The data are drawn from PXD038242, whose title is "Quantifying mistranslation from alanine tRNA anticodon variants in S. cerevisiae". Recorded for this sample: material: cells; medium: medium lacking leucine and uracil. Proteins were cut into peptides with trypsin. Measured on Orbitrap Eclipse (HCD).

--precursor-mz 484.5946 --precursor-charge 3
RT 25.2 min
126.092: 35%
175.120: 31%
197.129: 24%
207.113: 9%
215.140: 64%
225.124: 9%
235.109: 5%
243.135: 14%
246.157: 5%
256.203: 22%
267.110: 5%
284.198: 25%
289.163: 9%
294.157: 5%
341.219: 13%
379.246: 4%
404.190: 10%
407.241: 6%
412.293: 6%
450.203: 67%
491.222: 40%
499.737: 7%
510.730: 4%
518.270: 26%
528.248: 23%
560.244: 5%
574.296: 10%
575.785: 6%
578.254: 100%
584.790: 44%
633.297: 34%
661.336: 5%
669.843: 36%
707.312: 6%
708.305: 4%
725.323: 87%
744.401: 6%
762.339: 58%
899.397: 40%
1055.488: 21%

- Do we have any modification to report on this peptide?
  Yes, report acetylation on K2.

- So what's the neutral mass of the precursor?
  M = (m/z − 1.00728) × 3 = 1450.762 Da.

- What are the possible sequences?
  - IK(ac)LGVHEDTQNR | 99%

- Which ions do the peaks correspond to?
  126.092 -> K(ac)-NH3 immonium | 175.120 -> y1 | 256.203 -> a2 | 267.110 -> internal-HE | 284.198 -> b2 | 289.163 -> y2 | 294.157 -> internal-GVH | 341.219 -> internal-K(ac)LG | 407.241 -> internal-LGVH | 450.203 -> y7^2 | 491.222 -> y8-NH3^2 | 499.737 -> y8^2 | 518.270 -> y4 | 528.248 -> y9^2 | 575.785 -> y10-H2O^2 | 584.790 -> y10^2 | 633.297 -> y5 | 661.336 -> y11-NH3^2 | 669.843 -> y11^2 | 762.339 -> y6 | 899.397 -> y7 | 1055.488 -> y9

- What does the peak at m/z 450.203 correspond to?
  It is y7^2 at m/z 450.203: the last 7 residues (HEDTQNR), charge 2+.

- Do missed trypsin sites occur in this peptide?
  None present.

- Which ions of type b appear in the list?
  b2.